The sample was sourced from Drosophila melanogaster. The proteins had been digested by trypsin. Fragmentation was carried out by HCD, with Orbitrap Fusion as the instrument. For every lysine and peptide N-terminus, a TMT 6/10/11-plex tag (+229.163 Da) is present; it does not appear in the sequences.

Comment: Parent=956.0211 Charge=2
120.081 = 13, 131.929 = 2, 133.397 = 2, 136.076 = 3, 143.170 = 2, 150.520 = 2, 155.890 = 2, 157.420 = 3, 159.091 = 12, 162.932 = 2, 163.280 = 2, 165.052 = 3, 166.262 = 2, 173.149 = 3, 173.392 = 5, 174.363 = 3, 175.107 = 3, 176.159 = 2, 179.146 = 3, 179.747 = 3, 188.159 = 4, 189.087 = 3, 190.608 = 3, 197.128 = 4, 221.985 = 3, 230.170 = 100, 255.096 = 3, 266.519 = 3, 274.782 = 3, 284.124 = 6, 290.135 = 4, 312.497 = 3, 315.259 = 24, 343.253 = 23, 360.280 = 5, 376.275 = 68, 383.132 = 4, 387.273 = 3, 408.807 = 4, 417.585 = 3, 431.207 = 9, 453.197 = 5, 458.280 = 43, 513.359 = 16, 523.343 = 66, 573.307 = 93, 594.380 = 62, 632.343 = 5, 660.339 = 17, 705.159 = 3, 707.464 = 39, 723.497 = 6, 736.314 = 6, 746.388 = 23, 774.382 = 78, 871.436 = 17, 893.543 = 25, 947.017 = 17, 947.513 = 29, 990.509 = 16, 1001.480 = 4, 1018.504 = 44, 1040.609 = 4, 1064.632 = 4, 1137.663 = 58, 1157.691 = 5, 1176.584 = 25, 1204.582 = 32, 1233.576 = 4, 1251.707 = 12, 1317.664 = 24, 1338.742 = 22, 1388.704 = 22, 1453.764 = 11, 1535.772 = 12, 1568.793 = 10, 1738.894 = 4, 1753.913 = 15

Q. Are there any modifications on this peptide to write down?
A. Negative.

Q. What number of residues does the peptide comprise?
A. The peptide has 12 residues.

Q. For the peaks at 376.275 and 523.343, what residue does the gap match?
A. Between the peaks lies a gap of 147.068, matching phenylalanine (F), for which the residue mass is 147.068.

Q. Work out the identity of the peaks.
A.
- 230.170: intact tag
- 573.307: b3
- 774.382: b5
- 376.275: y1
- 523.343: y2
- 594.380: y3
- 1137.663: y7
- 1018.504: b7
- 458.280: b2
- 707.464: y4
- 1204.582: b8
- 947.513: parent-NH3(2+)
- 893.543: y5
- 1176.584: a8
- 315.259: a1
- 1317.664: b9
- 343.253: b1
- 746.388: a5
- 1388.704: b10
- 1338.742: y9
- 660.339: b4
- 947.017: parent-H2O(2+)
- 871.436: b6
- 990.509: a7
- 120.081: F immonium
- 1251.707: y8
- 159.091: W immonium
- 1535.772: b11
- 1453.764: y10
- 1568.793: y11
- 431.207: internal PFW
- 632.343: a4
- 1001.480: b7-NH3
- 1040.609: y6

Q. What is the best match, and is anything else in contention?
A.
1. IDDSNPFWLAFK (0.99)

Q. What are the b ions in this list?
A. b1, b2, b3, b4, b5, b6, b7, b8, b9, b10 and b11.

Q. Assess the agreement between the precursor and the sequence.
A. m/z calculated: 956.0245. Resulting error: -3.5 ppm.